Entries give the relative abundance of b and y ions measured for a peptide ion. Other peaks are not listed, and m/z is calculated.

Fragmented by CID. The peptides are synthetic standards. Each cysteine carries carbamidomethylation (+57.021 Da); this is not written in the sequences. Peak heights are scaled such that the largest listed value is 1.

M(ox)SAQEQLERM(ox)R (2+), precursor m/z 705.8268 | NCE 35
ion at 235.0747, 0.153 <b2>; ion at 306.1118, 0.081 <b3>; ion at 322.1544, 0.098 <y2>; ion at 424.7240, 0.328 <y6 2+>; ion at 434.1704, 0.048 <b4>; ion at 478.2555, 1.000 <y3>;
ion at 489.2453, 0.133 <y7 2+>; ion at 545.2533, 0.137 <b9 2+>; ion at 553.2746, 0.091 <y8 2+>; ion at 563.2130, 0.199 <b5>; ion at 588.7932, 0.193 <y9 2+>; ion at 607.2980, 0.155 <y4>;
ion at 618.7710, 0.096 <b10 2+>; ion at 691.2715, 0.196 <b6>; ion at 720.3821, 0.019 <y5>; ion at 804.3557, 0.106 <b7>; ion at 848.4407, 0.286 <y6>; ion at 933.3982, 0.487 <b8>;
ion at 977.4833, 0.030 <y7>; ion at 1089.4994, 0.228 <b9>; ion at 1105.5419, 0.039 <y8>; ion at 1176.5790, 0.022 <y9>; ion at 1236.5348, 0.191 <b10>; ion at 1263.6110, 0.044 <y10>

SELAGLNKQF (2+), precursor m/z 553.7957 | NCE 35
ion at 166.0863, 0.145 <y1>; ion at 217.0819, 0.285 <b2>; ion at 294.1448, 0.153 <y2>; ion at 325.1870, 0.013 <y5 2+>; ion at 330.1660, 0.320 <b3>; ion at 389.2163, 1.000 <y7 2+>;
ion at 401.2031, 0.255 <b4>; ion at 407.2269, 0.090 <b8 2+>; ion at 422.2398, 0.151 <y3>; ion at 445.7584, 0.187 <y8 2+>; ion at 458.2245, 0.108 <b5>; ion at 471.2562, 0.956 <b9 2+>;
ion at 510.2797, 0.050 <y9 2+>; ion at 536.2827, 0.890 <y4>; ion at 571.3086, 0.162 <b6>; ion at 649.3668, 0.098 <y5>; ion at 685.3515, 0.107 <b7>; ion at 706.3882, 0.492 <y6>;
ion at 777.4254, 0.273 <y7>; ion at 813.4465, 0.369 <b8>; ion at 890.5094, 0.166 <y8>; ion at 941.5051, 0.559 <b9>

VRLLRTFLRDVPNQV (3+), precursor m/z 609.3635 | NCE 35
ion at 246.1448, 0.018 <y2>; ion at 256.1768, 0.029 <b2>; ion at 319.7267, 0.064 <b5 2+>; ion at 360.1878, 0.036 <y3>; ion at 369.2609, 0.012 <b3>; ion at 370.2505, 0.026 <b6 2+>;
ion at 457.2405, 0.243 <y4>; ion at 482.3449, 0.028 <b4>; ion at 500.3268, 0.061 <b8 2+>; ion at 544.2984, 0.051 <y9 2+>; ion at 556.3090, 0.851 <y5>; ion at 578.3773, 0.531 <b9 2+>;
ion at 594.8222, 0.427 <y10 2+>; ion at 635.8907, 1.000 <b10 2+>; ion at 638.4460, 0.014 <b5>; ion at 671.3359, 0.035 <y6>; ion at 672.8727, 0.009 <y11 2+>; ion at 685.4250, 0.116 <b11 2+>;
ion at 729.4148, 0.021 <y12 2+>; ion at 733.9514, 0.039 <b12 2+>; ion at 739.4937, 0.048 <b6>; ion at 785.9568, 0.266 <y13 2+>; ion at 790.9728, 0.140 <b13 2+>; ion at 827.4370, 0.068 <y7>;
ion at 855.0021, 0.042 <b14 2+>; ion at 864.0074, 0.022 <y14 2+>; ion at 886.5621, 0.011 <b7>; ion at 940.5211, 0.020 <y8>; ion at 999.6462, 0.030 <b8>; ion at 1087.5895, 0.019 <y9>;
ion at 1155.7473, 0.001 <b9>; ion at 1188.6372, 0.025 <y10>; ion at 1270.7743, 0.001 <b10>

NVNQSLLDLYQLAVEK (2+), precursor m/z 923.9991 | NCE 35
ion at 276.1554, 0.023 <y2>; ion at 328.1616, 0.008 <b3>; ion at 375.2238, 0.202 <y3>; ion at 446.2609, 0.202 <y4>; ion at 456.2201, 0.077 <b4>; ion at 482.2791, 0.002 <y8 2+>;
ion at 543.2521, 0.056 <b5>; ion at 559.3450, 0.161 <y5>; ion at 596.3346, 0.004 <y10 2+>; ion at 656.3362, 0.174 <b6>; ion at 687.4036, 0.277 <y6>; ion at 696.3926, 0.002 <y12 2+>;
ion at 760.4219, 0.052 <y13 2+>; ion at 769.4203, 0.238 <b7>; ion at 817.4434, 0.287 <y14 2+>; ion at 850.4669, 0.475 <y7>; ion at 884.4472, 0.125 <b8>; ion at 963.5510, 0.273 <y8>;
ion at 997.5313, 0.144 <b9>; ion at 1078.5779, 1.000 <y9>; ion at 1160.5946, 0.169 <b10>; ion at 1191.6620, 0.824 <y10>; ion at 1288.6532, 0.098 <b11>; ion at 1304.7460, 0.276 <y11>;
ion at 1391.7781, 0.438 <y12>; ion at 1401.7373, 0.198 <b12>; ion at 1472.7744, 0.351 <b13>; ion at 1519.8367, 0.100 <y13>; ion at 1571.8428, 0.189 <b14>; ion at 1633.8795, 0.105 <y14>;
ion at 1700.8854, 0.058 <b15>

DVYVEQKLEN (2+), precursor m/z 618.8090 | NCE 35
ion at 215.1026, 0.055 <b2>; ion at 262.1034, 0.055 <y2>; ion at 316.1741, 0.010 <y5 2+>; ion at 375.1874, 0.024 <y3>; ion at 378.1660, 0.176 <b3>; ion at 430.2296, 0.019 <y7 2+>;
ion at 431.7189, 0.092 <b7 2+>; ion at 477.2344, 0.207 <b4>; ion at 488.2609, 0.151 <b8 2+>; ion at 503.2824, 0.323 <y4>; ion at 511.7613, 0.249 <y8 2+>; ion at 552.7822, 1.000 <b9 2+>;
ion at 561.2955, 0.265 <y9 2+>; ion at 606.2770, 0.196 <b5>; ion at 631.3409, 0.097 <y5>; ion at 734.3356, 0.135 <b6>; ion at 760.3835, 0.276 <y6>; ion at 859.4520, 0.148 <y7>;
ion at 862.4305, 0.220 <b7>; ion at 975.5146, 0.454 <b8>; ion at 1022.5153, 0.106 <y8>; ion at 1104.5571, 0.483 <b9>; ion at 1121.5837, 0.001 <y9>

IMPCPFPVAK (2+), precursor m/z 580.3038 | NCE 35
ion at 218.1499, 0.001 <y2>; ion at 245.1318, 0.024 <b2>; ion at 281.1734, 0.001 <y5 2+>; ion at 317.2183, 0.001 <y3>; ion at 342.1846, 0.001 <b3>; ion at 409.7151, 0.001 <y7 2+>;
ion at 414.2711, 0.002 <y4>; ion at 458.2415, 1.000 <y8 2+>; ion at 502.2152, 0.006 <b4>; ion at 523.7617, 0.010 <y9 2+>; ion at 561.3395, 0.005 <y5>; ion at 599.2680, 0.001 <b5>;
ion at 658.3923, 0.017 <y6>; ion at 746.3364, 0.001 <b6>; ion at 818.4229, 0.004 <y7>; ion at 843.3892, 0.001 <b7>; ion at 915.4757, 0.125 <y8>; ion at 942.4576, 0.004 <b8>;
ion at 1013.4947, 0.010 <b9>; ion at 1046.5161, 0.001 <y9>

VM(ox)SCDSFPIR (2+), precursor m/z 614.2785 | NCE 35
ion at 175.1190, 0.014 <y1>; ion at 247.1111, 0.165 <b2>; ion at 288.2030, 0.015 <y2>; ion at 310.1818, 0.001 <y5 2+>; ion at 334.1431, 0.043 <b3>; ion at 367.6952, 0.010 <y6 2+>;
ion at 385.2558, 0.562 <y3>; ion at 491.2266, 0.016 <y8 2+>; ion at 494.1738, 0.027 <b4>; ion at 532.3242, 0.128 <y4>; ion at 564.7443, 0.211 <y9 2+>; ion at 609.2007, 0.002 <b5>;
ion at 619.3562, 0.084 <y5>; ion at 696.2327, 0.032 <b6>; ion at 734.3832, 0.124 <y6>; ion at 843.3011, 0.181 <b7>; ion at 894.4138, 0.131 <y7>; ion at 940.3539, 0.007 <b8>;
ion at 981.4459, 1.000 <y8>; ion at 1053.4380, 0.045 <b9>; ion at 1128.4812, 0.011 <y9>

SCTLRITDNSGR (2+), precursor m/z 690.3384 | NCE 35
ion at 232.1404, 0.008 <y2>; ion at 248.0699, 0.015 <b2>; ion at 319.1725, 0.015 <y3>; ion at 325.1486, 0.002 <y6 2+>; ion at 349.1176, 0.021 <b3>; ion at 366.1971, 0.003 <b6 2+>;
ion at 433.2154, 0.799 <y4>; ion at 459.7412, 0.012 <y8 2+>; ion at 462.2017, 0.004 <b4>; ion at 474.2344, 0.001 <b8 2+>; ion at 516.2833, 0.028 <y9 2+>; ion at 531.2559, 0.018 <b9 2+>;
ion at 548.2423, 0.043 <y5>; ion at 566.8071, 0.037 <y10 2+>; ion at 603.2826, 0.007 <b11 2+>; ion at 618.3028, 0.074 <b5>; ion at 646.8224, 0.014 <y11 2+>; ion at 649.2900, 0.113 <y6>;
ion at 731.3868, 0.024 <b6>; ion at 762.3741, 0.130 <y7>; ion at 832.4346, 0.042 <b7>; ion at 918.4752, 0.005 <y8>; ion at 947.4615, 1.000 <b8>; ion at 1031.5592, 0.001 <y9>;
ion at 1061.5044, 0.036 <b9>; ion at 1132.6069, 0.005 <y10>; ion at 1148.5365, 0.023 <b10>; ion at 1205.5579, 0.060 <b11>